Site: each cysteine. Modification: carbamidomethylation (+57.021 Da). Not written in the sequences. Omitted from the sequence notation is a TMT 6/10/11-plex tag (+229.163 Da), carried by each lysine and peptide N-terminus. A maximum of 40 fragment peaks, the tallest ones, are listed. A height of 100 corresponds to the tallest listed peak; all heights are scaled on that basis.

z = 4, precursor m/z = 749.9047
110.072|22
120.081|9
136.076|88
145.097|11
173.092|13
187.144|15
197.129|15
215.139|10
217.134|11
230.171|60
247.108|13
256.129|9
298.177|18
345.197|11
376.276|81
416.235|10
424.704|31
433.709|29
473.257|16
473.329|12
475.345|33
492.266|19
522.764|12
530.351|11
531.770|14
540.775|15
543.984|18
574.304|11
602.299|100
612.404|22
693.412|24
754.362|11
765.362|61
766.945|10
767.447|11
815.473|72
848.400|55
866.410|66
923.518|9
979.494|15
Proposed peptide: DAGEYTITATN(+0.98)PFGTKEEHVK, tentative, 60%; alternatively DAGEYTITATNPFGTKEEHVK picked at isotope +1, tentative, 40%
A deamidated peptide is hard to tell from a heavier isotope of the unmodified one.
From protein: Titin (Ttn, A2ASS6)
Location: 22235-22255
Taxon: Mus musculus
Precursor neutral mass: 2995.590 Da
Matched peaks for the first candidate:
110.072|22 H immonium
120.081|9 F immonium
136.076|88 Y immonium
145.097|11 internal TA-CO
173.092|13 internal TA
187.144|15 internal TI-CO
197.129|15 internal TI-H2O
215.139|10 internal TI
217.134|11 ?
230.171|60 tag ion
247.108|13 ?
256.129|9 ?
298.177|18 ?
345.197|11 b1
376.276|81 y1
416.235|10 b2
424.704|31 ?
433.709|29 ?
473.257|16 b3
473.329|12 ?
475.345|33 y2
492.266|19 ?
522.764|12 ?
530.351|11 ?
531.770|14 ?
540.775|15 ?
543.984|18 y10+++
574.304|11 a4
602.299|100 b4
612.404|22 y3
693.412|24 y8++
754.362|11 ?
765.362|61 b5
766.945|10 y9++
767.447|11 y9++ 13C
815.473|72 y10++
848.400|55 b6-H2O
866.410|66 b6
923.518|9 y12++
979.494|15 b7

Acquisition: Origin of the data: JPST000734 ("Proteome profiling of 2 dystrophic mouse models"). Sampled organism(s): Mus musculus. Experimental condition: strain: C57BL/6 background; material: tibialis anterior muscle; health: mixed: healthy and Duchenne muscular dystrophy models; time: 16 weeks of age; multiplexed genotypes: wild type, mdx, mdx52 (3 mice each); fraction: IEF fraction 71. enzyme=trypsin. Fragmentation: HCD; instrument: Q Exactive.